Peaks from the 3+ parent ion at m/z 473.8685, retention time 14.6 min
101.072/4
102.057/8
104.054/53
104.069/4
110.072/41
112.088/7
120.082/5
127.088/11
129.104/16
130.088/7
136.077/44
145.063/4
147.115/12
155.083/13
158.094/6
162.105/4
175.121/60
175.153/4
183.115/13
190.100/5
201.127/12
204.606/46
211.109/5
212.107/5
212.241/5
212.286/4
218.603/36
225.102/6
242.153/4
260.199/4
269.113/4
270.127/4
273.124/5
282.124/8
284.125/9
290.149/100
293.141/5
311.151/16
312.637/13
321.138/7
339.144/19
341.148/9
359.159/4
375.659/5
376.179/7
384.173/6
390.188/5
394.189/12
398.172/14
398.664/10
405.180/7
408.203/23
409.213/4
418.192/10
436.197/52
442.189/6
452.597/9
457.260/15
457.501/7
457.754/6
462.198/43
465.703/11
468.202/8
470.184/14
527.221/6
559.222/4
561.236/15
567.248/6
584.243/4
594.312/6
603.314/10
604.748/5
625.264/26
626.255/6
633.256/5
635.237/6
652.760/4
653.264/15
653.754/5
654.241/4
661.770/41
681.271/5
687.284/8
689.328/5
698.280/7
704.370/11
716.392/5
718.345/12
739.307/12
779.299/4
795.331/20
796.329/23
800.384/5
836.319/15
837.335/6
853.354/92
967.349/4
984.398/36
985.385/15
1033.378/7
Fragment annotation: 104.054: M immonium; 110.072: H immonium; 112.088: R-NH3 immonium; 127.088: a2; 136.077: Y immonium; 145.063: int(GS); 155.083: b2; 158.094: y1-NH3; 175.121: y1; 212.107: b3; 218.603: b5++; 225.102: int(SH); 273.124: y2-NH3; 282.124: int(GSH); 284.125: b6++; 290.149: y2; 312.637: b7++; 339.144: int(GGSH); 341.148: b8++; 398.172: b9++; 398.664: y7++; 405.180: y3; 408.203: a5; 418.192: b5-H2O; 436.197: b5; 462.198: y4; 561.236: y10++; 567.248: b6; 604.748: y11++; 625.264: y5; 633.256: y12++; 652.760: y13-H2O++; 653.264: y13-NH3++; 661.770: y13++; 739.307: y6; 779.299: y7-NH3; 795.331: b9; 796.329: y7; 836.319: y8-NH3; 853.354: y8; 984.398: y9
Leading candidate: PGGSHMGGNYGDDR (very strong, 99%)
Chemical formula: C56H82N20O22S | Calculated monoisotopic mass: 1418.5633 Da | Matched intensity: 67% | Protein: RNA-binding protein FUS (FUS, P35637) | Protein positions: 459-472 | Protein's organism: Homo sapiens | Neutral mass: 1418.584 Da | Cleavage: one end was not made by the enzyme | Stretches of unproven order: none

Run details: In terms of species, the sample is from Homo sapiens. Experimental condition: strain: HK-2; material: cells. Proteins were digested with trypsin. These are HCD spectra acquired on Q Exactive.